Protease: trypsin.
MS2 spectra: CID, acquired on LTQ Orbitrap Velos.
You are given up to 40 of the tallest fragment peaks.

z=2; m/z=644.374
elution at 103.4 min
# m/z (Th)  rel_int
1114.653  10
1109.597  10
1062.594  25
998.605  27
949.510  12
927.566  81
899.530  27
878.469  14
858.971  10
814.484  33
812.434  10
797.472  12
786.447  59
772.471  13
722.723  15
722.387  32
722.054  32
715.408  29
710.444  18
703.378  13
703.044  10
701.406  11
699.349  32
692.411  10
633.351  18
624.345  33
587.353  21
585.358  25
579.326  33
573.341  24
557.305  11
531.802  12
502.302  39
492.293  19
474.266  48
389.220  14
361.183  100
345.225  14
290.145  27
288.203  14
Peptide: AGFLLAQLLADR, 99%
Modified residues: none | Elemental formula: C59H98N16O16 | Matched intensity: 54% | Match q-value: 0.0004 | Observed mass: 1286.733 Da | Residues the ladder does not order: A1-L4, D11-R12
Fragment ions: 290.145 (y2), 361.183 (y3), 389.220 (b4), 474.266 (y4), 502.302 (b5), 573.341 (b6), 587.353 (y5), 701.406 (b7), 715.408 (y6), 786.447 (y7), 814.484 (b8), 899.530 (y8), 927.566 (b9), 998.605 (b10)